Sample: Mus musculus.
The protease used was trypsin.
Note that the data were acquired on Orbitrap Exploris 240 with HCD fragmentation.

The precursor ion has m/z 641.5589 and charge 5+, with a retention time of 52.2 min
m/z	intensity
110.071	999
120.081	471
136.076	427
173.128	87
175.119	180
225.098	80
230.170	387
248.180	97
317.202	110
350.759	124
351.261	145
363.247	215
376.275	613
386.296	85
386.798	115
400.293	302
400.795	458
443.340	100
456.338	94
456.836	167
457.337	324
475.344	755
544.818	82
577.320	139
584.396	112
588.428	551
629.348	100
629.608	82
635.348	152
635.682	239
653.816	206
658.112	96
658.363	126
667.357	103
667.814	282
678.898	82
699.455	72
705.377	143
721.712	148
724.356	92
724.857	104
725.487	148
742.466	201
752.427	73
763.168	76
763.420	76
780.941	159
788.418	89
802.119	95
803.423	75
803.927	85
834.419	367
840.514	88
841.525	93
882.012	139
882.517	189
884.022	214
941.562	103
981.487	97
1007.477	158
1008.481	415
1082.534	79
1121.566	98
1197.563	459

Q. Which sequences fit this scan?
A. {"[TMT6plex]-LLQTGVSLYNTSHGFHEEEVK[TMT6plex]K[TMT6plex]": "98%"}

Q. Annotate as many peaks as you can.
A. immonium H 110.071 | immonium F 120.081 | immonium Y 136.076 | tag ion 230.170 | y1 376.275 | b2 456.338 | b3 584.396 | y12^3 629.348 | y13^3 667.357 | y7^2 678.898 | y14^3 721.712 | b5 742.466 | y8^2 752.427 | y9^2 780.941 | y16^3 788.418
Another precursor seems to contribute: [TMT6plex]-SPYQEFTDHLVK[TMT6plex], 3+, precursor 641.35. Ions: y2 475.344 | b3 577.320 | y3 588.428 | b4 705.377 | y4 725.487 | b5 834.419 | y5 840.514 | y6 941.562 | b6 981.487 | b7 1082.534 | b8 1197.563